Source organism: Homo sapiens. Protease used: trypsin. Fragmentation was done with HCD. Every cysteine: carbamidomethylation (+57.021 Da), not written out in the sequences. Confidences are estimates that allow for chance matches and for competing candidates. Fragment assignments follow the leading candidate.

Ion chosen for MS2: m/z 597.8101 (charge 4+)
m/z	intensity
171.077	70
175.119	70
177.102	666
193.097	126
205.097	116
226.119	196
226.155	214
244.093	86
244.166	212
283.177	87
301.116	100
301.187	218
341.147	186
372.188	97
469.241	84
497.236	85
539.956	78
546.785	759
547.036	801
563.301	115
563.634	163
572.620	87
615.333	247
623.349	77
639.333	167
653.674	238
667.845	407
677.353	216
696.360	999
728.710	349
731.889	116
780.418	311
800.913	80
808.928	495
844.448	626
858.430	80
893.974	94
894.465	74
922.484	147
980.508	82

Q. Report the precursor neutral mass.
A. By the relation M = (m/z − 1.00728) × 4, M is 2387.211 Da.

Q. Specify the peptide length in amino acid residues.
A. The peptide is 27 residues long.

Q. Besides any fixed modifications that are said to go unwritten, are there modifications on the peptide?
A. No, none to report.

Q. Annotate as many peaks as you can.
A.
- 244.17: y2
- 301.19: y3
- 623.35: y7
- 639.33: y14++
- 667.85: y15++
- 731.89: y16++
- 780.42: y17++
- 808.93: y18++
- 844.45: y19++
- 563.30: y19+++
- 893.97: y20++
- 922.48: y21++
- 615.33: y21+++
- 653.67: y22+++
- 677.35: y23+++
- 696.36: y24+++
- 728.71: y25+++
- 546.79: y25++++
- 205.10: b2
- 226.16: y2-H2O
- 283.18: y3-H2O
- 177.10: a2
- 226.12: int PGA
- 244.09: int GAD
- 301.12: int GADG
- 341.15: int PGAD
- 497.24: int PGADGV
- 547.04: y25++++ isotope
- 563.63: y19+++ isotope

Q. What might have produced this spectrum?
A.
1) GFPGADGVAGPKGPAGERGSPGPAGPK (0.90)